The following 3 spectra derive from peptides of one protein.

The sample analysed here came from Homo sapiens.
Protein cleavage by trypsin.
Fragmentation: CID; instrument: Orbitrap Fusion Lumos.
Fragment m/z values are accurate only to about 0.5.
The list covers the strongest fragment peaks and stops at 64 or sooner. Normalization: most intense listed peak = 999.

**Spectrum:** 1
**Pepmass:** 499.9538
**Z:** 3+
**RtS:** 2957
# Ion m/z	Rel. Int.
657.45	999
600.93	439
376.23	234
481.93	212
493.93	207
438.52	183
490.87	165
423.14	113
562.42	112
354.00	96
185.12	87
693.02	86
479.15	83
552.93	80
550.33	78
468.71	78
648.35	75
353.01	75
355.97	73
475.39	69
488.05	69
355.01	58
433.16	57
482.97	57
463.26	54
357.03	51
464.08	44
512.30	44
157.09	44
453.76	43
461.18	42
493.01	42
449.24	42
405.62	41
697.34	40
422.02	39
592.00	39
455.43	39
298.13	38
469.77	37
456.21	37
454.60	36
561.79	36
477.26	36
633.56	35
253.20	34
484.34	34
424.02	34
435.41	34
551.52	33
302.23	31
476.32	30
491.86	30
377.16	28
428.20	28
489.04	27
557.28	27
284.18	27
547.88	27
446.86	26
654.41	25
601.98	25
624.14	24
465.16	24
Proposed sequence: LAISEDHVASVK(+229.16), almost certain
Interpreted peaks: 376.23 is y1 | 475.39 is y2 | 562.42 is y3 | 633.56 is y4 | 600.93 is y9++ | 657.45 is y10++ | 693.02 is y11++ | 185.12 is b2 | 298.13 is b3 | 493.93 is prec-H2O+++ | 377.16 is y1 isotope | 476.32 is y2 isotope

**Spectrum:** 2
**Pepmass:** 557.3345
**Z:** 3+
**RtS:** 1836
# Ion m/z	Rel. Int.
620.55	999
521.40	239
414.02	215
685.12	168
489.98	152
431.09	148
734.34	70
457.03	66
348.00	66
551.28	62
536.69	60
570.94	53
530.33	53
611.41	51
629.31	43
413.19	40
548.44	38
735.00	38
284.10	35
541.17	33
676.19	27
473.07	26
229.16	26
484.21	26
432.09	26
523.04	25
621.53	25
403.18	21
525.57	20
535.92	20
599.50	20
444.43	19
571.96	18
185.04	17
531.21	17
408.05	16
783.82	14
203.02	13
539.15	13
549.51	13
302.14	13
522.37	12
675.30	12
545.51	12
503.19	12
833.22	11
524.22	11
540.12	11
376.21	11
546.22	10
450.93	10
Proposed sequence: TTVEPTPGK(+229.16)GPK(+229.16), almost certain
Interpreted peaks: 530.33 is y3 | 521.40 is y6++ | 620.55 is y8++ | 414.02 is y8+++ | 685.12 is y9++ | 734.34 is y10++ | 489.98 is y10+++ | 431.09 is b4 | 629.31 is b6 | 570.94 is b9++ | 284.10 is b3-H2O | 413.19 is b4-H2O | 403.18 is a4 | 432.09 is b4 isotope | 531.21 is y3 isotope

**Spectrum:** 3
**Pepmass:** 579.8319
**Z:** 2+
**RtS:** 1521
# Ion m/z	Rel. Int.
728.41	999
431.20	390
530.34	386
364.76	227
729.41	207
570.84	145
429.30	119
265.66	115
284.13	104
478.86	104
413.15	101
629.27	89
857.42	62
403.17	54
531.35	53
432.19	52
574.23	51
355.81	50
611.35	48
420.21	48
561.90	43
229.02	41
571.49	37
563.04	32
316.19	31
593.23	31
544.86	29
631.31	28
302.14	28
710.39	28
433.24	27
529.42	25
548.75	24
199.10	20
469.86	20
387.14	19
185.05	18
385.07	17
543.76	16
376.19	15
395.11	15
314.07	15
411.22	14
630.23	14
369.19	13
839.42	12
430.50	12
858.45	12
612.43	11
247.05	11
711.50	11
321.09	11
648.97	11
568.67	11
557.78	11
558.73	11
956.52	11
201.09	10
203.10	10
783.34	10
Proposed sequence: TTVEPTPGK(+229.16), almost certain
Interpreted peaks: 433.24 is y2 | 530.34 is y3 | 631.31 is y4 | 316.19 is y4++ | 728.41 is y5 | 364.76 is y5++ | 857.42 is y6 | 429.30 is y6++ | 478.86 is y7++ | 529.42 is y8++ | 302.14 is b3 | 431.20 is b4 | 629.27 is b6 | 710.39 is y5-H2O | 420.21 is y6-H2O++ | 284.13 is b3-H2O | 413.15 is b4-H2O | 611.35 is b6-H2O | 403.17 is a4 | 570.84 is prec-H2O++ | 432.19 is b4 isotope | 531.35 is y3 isotope | 612.43 is b6-H2O isotope | 630.23 is b6 isotope | 711.50 is y5-H2O isotope | 729.41 is y5 isotope | 858.45 is y6 isotope

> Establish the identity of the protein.
Echinoderm microtubule-associated protein-like 4 (EML4, Q9HC35).

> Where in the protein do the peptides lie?
LAISEDHVASVK (52-63), TTVEPTPGK (485-493), TTVEPTPGKGPK (485-496).

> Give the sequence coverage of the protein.
Covered: 24 of 981 residues = 2%.